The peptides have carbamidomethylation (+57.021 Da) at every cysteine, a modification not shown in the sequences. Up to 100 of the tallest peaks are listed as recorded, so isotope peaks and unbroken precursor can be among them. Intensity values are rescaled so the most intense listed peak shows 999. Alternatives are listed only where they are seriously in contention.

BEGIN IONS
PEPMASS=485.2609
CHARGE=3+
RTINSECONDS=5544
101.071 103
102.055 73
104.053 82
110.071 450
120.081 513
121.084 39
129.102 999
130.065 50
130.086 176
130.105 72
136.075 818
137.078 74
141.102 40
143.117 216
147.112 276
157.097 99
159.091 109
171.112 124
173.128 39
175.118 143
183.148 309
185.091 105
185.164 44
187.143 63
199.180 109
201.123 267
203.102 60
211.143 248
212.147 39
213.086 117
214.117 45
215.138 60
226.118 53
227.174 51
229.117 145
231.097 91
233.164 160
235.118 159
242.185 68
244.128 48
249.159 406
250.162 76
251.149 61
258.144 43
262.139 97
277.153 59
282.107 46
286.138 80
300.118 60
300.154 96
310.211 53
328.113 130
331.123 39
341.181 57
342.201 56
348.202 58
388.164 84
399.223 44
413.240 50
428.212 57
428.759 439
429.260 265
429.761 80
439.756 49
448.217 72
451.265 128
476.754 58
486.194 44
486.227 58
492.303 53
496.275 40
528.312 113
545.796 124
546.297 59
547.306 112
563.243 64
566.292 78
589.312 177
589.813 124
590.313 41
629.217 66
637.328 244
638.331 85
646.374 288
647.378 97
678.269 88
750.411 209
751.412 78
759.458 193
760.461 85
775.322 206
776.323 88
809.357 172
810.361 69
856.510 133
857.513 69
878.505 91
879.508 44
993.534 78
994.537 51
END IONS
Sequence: YISPDKLADLYR (prob. 0.99)
Chemical formula: C67H104N16O20
Explained intensity: 28%
Bonds covered: 9 of 11
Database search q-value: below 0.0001
Protein match: phosphopyruvate hydratase (ENO1, A0A671TM03)
Position in protein: 298-309
Organism: Sparus aurata
Precursor neutral mass: 1452.761 Da
Residues the ladder does not order: Y1-I2, L10-Y11
Annotated peaks: 136.075 -> Y immonium, 137.078 -> Y immonium iso1, 175.118 -> y1, 249.159 -> a2, 250.162 -> a2 iso1, 277.153 -> b2, 282.107 -> SPD-H2O internal, 300.118 -> SPD internal, 300.154 -> LAD internal, 341.181 -> PDK internal, 413.240 -> LADL internal, 428.212 -> SPDK internal, 439.756 -> y7++, 451.265 -> y3, 545.796 -> y9++, 546.297 -> y9++ iso1, 566.292 -> y4, 589.312 -> y10++, 589.813 -> y10++ iso1, 590.313 -> y10++ iso2, 637.328 -> y5, 638.331 -> y5 iso1, 750.411 -> y6, 751.412 -> y6 iso1, 878.505 -> y7, 879.508 -> y7 iso1, 993.534 -> y8, 994.537 -> y8 iso1
Further peaks fit a co-eluting peptide: LKPHLMSQDIPDDWDK [z=4] - 147.112 -> y1, 242.185 -> b2, 262.139 -> y2, 448.217 -> y3, 563.243 -> y4, 678.269 -> y5, 775.322 -> y6

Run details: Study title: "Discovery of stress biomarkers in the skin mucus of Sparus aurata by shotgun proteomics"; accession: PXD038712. Biological source: Sparus aurata. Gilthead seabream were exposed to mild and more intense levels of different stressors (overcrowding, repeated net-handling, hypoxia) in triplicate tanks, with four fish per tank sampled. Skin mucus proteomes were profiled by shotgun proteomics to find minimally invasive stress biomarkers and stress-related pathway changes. Recorded for this sample: material: skin mucus; treatment: hypoxia. Protein digestion was performed with trypsin. The mass spectrometer was Q Exactive.